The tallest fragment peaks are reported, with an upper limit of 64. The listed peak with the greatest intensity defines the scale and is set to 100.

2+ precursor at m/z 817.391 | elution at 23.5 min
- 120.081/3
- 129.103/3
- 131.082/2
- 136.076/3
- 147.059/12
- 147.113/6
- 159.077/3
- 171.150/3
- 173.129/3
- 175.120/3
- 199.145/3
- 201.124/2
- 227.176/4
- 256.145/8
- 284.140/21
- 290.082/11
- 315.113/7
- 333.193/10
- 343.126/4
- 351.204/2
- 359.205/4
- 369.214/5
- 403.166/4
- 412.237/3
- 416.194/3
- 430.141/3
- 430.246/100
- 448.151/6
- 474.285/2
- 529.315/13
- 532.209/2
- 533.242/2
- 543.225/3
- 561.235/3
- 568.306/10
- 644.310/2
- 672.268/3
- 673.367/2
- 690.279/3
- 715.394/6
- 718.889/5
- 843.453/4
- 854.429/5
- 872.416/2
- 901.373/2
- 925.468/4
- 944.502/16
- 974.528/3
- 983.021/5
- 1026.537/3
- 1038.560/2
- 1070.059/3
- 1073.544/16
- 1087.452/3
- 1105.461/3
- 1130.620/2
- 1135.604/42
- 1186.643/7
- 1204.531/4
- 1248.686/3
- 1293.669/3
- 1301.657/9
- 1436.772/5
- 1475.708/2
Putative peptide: GTC[+71.0371]DLETQWVPWK
Assignment confidence: probable, 90%
Not ruled out: none
Mods: propionamide on C3
Elemental formula: C74H108N18O22S
Explained intensity: 64%
Cleavages seen: 11 of 12
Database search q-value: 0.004
Neutral mass: 1632.767 Da
Fragment ions: 129.10 is y1-H2O, 131.08 is a2, 147.11 is y1, 159.08 is b2, 256.15 is internal PW-CO, 284.14 is internal PW, 290.08 is internal C[+71.0371]D, 315.11 is b3-H2O, 333.19 is y2, 403.17 is internal C[+71.0371]DL, 412.24 is y3-H2O, 416.19 is internal TQW, 430.14 is b4-H2O, 430.25 is y3, 448.15 is b4, 529.32 is y4, 532.21 is internal C[+71.0371]DLE, 533.24 is a5, 543.23 is b5-H2O, 561.24 is b5, 672.27 is b6-H2O, 690.28 is b6, 715.39 is y5, 843.45 is y6, 901.37 is b8-H2O, 944.50 is y7, 1073.54 is y8, 1087.45 is b9-H2O, 1105.46 is b9, 1204.53 is b10, 1301.66 is y10, 1475.71 is y11

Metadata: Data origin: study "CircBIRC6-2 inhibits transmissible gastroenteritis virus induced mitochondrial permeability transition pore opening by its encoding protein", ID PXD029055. Sample from Sus scrofa domesticus. Conditions of this sample: strain: IPEC-J2; material: cells; genotype: overexpression of Flag-BIRC6-236aa; treatment: TGEV infection; dose: 1 MOI; time: 12 h after infection; extract: IgG control immunoprecipitate. The digestion used trypsin. The mass spectrometer used was Orbitrap Fusion Lumos, with HCD as the fragmentation method.